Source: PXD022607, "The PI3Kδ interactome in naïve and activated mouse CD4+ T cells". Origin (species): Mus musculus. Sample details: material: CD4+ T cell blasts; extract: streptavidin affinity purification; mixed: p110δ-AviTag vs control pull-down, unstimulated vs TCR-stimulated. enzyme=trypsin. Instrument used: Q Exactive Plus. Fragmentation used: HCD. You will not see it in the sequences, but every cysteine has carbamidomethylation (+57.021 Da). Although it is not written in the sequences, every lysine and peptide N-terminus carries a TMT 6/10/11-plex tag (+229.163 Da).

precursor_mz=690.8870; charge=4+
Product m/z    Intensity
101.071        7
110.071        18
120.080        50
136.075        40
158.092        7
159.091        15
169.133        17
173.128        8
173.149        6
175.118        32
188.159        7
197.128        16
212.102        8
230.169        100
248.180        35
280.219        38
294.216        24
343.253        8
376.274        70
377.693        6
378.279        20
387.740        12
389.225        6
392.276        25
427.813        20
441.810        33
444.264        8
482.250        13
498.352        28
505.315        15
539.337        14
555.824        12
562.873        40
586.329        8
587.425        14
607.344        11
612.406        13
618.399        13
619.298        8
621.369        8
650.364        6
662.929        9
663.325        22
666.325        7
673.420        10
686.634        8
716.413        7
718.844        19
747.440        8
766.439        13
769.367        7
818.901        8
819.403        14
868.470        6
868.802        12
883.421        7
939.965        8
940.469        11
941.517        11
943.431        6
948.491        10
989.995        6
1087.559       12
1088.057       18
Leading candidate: KPVVLEVTPGGFDQINPVTNR plus a sodium ion in place of a proton (+21.982 Da), site not determined (90%)
Protein: DnaJ heat shock protein family (Hsp40) member C13 (Dnajc13, D4AFX7); Protein positions: 126-146
Ion assignments: 101.071 is immonium Q | 120.080 is immonium F | 158.092 is y1-17 | 175.118 is y1 | 212.102 is internal PGG | 230.169 is whole tag | 294.216 is b1(2+) | 392.276 is b3(2+) | 441.810 is b4(2+) | 498.352 is b5(2+) | 562.873 is b6(2+) | 586.329 is y5 | 587.425 is b1 | 612.406 is b7(2+) | 662.929 is b8(2+) | 686.634 is prec-17(4+) | 718.844 is y13(2+) | 769.367 is y14(2+) | 818.901 is y15(2+) | 819.403 is y15(2+) 13C | 883.421 is y16(2+) | 939.965 is y17(2+) | 940.469 is y17(2+) 13C | 941.517 is y8 | 1087.559 is y20(2+) | 1088.057 is y20(2+) 13C